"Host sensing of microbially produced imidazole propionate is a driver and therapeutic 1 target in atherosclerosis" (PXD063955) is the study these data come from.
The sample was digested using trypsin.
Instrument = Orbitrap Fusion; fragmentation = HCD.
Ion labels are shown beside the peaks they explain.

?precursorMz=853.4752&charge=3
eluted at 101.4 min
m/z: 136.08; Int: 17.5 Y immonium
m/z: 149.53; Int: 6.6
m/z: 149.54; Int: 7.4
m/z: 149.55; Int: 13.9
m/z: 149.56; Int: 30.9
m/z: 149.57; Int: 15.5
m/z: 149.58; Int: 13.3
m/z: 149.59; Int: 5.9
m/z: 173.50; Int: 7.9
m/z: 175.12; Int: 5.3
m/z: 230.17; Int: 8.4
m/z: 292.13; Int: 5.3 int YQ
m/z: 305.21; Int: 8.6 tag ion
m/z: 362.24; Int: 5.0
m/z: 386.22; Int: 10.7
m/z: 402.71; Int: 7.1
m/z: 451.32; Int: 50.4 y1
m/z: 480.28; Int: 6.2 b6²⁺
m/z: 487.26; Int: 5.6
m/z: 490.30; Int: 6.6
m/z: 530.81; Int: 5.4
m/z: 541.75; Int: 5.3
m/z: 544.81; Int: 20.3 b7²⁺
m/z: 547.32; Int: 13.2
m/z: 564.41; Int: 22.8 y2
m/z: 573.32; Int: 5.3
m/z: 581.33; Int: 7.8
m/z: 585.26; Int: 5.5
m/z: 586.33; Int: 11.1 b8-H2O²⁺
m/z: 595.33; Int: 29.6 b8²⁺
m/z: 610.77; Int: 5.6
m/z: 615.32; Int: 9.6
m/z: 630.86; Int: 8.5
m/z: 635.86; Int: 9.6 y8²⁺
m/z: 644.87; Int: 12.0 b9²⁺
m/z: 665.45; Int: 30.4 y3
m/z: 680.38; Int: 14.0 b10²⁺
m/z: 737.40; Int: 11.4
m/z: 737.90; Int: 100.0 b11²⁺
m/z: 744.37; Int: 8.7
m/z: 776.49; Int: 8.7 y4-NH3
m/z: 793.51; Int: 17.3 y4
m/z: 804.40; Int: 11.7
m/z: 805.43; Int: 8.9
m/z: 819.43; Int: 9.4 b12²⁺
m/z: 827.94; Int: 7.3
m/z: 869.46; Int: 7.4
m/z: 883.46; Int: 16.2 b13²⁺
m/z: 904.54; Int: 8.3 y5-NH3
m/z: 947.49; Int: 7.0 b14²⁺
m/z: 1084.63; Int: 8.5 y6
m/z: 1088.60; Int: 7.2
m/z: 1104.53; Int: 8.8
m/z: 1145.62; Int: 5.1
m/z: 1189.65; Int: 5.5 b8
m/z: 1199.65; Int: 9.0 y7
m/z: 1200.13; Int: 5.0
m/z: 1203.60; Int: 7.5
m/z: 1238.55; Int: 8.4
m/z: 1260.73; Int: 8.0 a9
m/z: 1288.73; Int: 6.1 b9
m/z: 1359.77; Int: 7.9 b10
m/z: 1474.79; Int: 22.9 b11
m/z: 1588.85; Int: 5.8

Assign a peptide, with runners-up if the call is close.
[+304.2071]-RVEAAQETVADYQQTIK[+304.2071]
Assignment confidence: 99%

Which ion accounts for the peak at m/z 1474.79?
It is b11 at m/z 1474.79: the first 11 residues (RVEAAQETVAD), charge 1+.

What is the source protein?
Dynactin subunit 1 (Dctn1, O08788), residues 502 to 518.

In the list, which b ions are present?
b6, b7, b8, b9, b10, b11, b12, b13 and b14.